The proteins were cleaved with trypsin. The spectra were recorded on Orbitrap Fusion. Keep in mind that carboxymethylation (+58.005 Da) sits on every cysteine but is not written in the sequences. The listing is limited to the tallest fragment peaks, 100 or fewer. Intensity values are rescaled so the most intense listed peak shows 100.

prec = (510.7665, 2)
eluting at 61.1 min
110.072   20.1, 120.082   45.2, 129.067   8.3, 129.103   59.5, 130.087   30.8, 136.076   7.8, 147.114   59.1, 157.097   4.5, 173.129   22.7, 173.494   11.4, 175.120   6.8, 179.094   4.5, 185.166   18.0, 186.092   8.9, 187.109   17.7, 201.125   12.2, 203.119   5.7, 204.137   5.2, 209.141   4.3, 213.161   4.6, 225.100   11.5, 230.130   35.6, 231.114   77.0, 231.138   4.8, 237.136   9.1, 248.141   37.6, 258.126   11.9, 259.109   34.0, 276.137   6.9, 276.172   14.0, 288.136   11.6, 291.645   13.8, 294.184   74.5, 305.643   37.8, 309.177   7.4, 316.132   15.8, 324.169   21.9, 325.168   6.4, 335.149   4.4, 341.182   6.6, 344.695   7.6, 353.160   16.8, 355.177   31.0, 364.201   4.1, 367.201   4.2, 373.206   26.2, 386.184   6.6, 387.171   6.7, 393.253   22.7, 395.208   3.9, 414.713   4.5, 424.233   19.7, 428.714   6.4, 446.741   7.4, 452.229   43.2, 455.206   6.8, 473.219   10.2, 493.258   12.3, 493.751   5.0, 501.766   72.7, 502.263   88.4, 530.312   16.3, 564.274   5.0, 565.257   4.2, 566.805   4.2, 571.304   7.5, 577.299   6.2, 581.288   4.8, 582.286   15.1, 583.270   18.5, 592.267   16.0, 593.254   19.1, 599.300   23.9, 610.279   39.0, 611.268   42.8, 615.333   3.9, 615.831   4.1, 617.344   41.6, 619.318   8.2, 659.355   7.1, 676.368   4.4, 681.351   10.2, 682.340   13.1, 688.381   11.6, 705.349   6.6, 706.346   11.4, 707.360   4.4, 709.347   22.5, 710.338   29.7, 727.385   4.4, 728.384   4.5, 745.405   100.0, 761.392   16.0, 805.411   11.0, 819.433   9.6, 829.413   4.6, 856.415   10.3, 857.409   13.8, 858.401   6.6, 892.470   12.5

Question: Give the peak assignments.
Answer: 110.072 [Imm-H], 120.082 [Imm-F], 129.067 [int. GA], 129.103 [y1-H2O], 130.087 [y1-NH3], 147.114 [y1], 209.141 [int. HV-CO], 225.100 [int. SH], 237.136 [int. HV], 248.141 [a2], 258.126 [b2-H2O], 259.109 [b2-NH3], 276.137 [b2], 276.172 [y2-H2O], 294.184 [y2], 305.643 [b6-H2O++], 309.177 [y5++], 316.132 [b3-NH3], 324.169 [int. SHV], 344.695 [y6++], 353.160 [int. GASH], 355.177 [b7-H2O++], 364.201 [y7-H2O++], 373.206 [y7++], 386.184 [b4-H2O], 387.171 [b4-NH3], 393.253 [y3], 395.208 [int. ASHV], 428.714 [b8-H2O++], 446.741 [y8++], 473.219 [b5-H2O], 501.766 [parent-H2O++], 502.263 [parent-H2O++ isotope], 530.312 [y4], 610.279 [b6-H2O], 617.344 [y5], 688.381 [y6], 709.347 [b7-H2O], 710.338 [b7-NH3], 728.384 [y7-NH3], 745.405 [y7], 856.415 [b8-H2O], 892.470 [y8]

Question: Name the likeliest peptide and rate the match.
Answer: QFGASHVFK
Chance of being right: 99%

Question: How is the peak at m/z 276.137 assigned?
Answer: m/z 276.137: b2, the first 2 residues (QF), charge 1+.

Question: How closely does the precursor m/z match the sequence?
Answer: The error is -0.4 ppm, given a calculated m/z of 510.7667.

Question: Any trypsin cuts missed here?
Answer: The peptide contains none.